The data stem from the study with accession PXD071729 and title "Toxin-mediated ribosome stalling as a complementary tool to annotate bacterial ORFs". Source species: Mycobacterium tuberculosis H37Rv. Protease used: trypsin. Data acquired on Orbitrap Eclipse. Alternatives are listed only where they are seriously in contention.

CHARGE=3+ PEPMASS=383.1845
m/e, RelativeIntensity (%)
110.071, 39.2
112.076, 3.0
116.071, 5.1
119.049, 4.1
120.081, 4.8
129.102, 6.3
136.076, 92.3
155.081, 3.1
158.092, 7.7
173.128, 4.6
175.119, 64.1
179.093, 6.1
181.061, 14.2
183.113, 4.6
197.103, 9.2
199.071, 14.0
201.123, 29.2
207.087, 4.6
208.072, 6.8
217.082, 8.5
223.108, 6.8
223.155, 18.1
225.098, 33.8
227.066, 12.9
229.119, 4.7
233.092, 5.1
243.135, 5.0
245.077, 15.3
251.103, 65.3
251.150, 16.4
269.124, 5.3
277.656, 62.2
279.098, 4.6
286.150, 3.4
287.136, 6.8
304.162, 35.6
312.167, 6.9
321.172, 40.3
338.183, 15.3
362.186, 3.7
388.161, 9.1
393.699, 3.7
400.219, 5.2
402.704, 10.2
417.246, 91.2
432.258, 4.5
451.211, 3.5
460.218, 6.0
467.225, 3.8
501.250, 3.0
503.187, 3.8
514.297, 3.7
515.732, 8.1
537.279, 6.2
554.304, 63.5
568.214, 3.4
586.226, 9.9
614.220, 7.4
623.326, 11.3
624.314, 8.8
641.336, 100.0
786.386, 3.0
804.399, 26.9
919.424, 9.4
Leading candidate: VEDYSHIER
How sure: 99%
Modified residues: none | Formula: C49H74N14O18 | Calculated mass: 1146.5306 Da | Precursor mass error: +1.0 ppm | Backbone bonds with an ion: 7 of 8 | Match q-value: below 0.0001 | From protein: Anthranilate synthase component 1 (trpE, P9WFX3)
Matched peaks: 641.336 y5, 136.076 Y immonium, 417.246 y3, 251.103 YS internal, 175.119 y1, 554.304 y4, 277.656 y4(2+), 321.172 y5(2+), 110.071 H immonium, 304.162 y2, 225.098 SH internal, 201.123 a2, 804.399 y6, 223.155 HI-CO internal, 251.150 HI internal, 338.183 SHI internal, 245.077 ED internal, 227.066 ED-H2O internal, 623.326 y5-H2O, 402.704 y6(2+), 919.424 y7, 197.103 SH-CO internal, 388.161 YSH internal, 624.314 y5-NH3, 217.082 ED-CO internal, 515.732 y8-H2O(2+), 158.092 y1-NH3, 312.167 y5-H2O(2+), 223.108 YS-CO internal, 287.136 y2-NH3, 537.279 y4-NH3, 460.218 y7(2+), 400.219 y3-NH3, 233.092 YS-H2O internal, 243.135 IE internal, 229.119 b2, 279.098 DY internal, 207.087 SH-H2O internal, 467.225 SHIE internal, 503.187 DYSH internal, 393.699 y6-H2O(2+), 451.211 y7-H2O(2+), 286.150 y2-H2O, 786.386 y6-H2O